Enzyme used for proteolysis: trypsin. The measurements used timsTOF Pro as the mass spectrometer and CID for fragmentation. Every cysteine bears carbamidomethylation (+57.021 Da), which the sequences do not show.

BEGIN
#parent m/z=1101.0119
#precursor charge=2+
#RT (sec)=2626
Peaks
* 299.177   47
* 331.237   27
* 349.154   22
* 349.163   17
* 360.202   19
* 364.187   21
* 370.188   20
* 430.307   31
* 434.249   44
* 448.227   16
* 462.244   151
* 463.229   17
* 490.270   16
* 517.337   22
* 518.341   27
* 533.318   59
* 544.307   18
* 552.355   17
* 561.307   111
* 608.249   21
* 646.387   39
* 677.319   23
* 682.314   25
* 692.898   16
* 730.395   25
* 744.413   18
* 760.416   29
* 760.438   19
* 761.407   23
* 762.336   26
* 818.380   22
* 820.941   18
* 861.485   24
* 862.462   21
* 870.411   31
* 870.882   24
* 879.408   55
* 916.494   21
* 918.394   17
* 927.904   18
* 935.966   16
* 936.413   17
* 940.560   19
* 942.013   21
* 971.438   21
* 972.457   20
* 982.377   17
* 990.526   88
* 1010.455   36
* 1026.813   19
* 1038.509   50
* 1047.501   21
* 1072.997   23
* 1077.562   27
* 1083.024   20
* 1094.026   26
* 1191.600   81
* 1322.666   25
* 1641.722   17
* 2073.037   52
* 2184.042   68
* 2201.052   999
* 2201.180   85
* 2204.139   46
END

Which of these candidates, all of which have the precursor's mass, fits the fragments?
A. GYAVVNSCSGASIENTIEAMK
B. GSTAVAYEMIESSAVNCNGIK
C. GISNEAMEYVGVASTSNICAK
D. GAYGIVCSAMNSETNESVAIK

Option D. The counts of b and y ions that match are 1 for A, 0 for B, 1 for C and 14 for D.

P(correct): 0.99
Fragment assignments:
y3+ 331.237
y4+ 430.307
y5+ 517.337
y6+ 646.387
y7+ 760.416
y8+ 861.485
y9+ 990.526
y10+ 1077.562
y11+ 1191.600
y12+ 1322.666
y16++ 870.411
b4+ 349.154
b5+ 462.244
b6+ 561.307
b9+ 879.408
b10+ 1010.455
a6+ 533.318
precursor+ 2201.052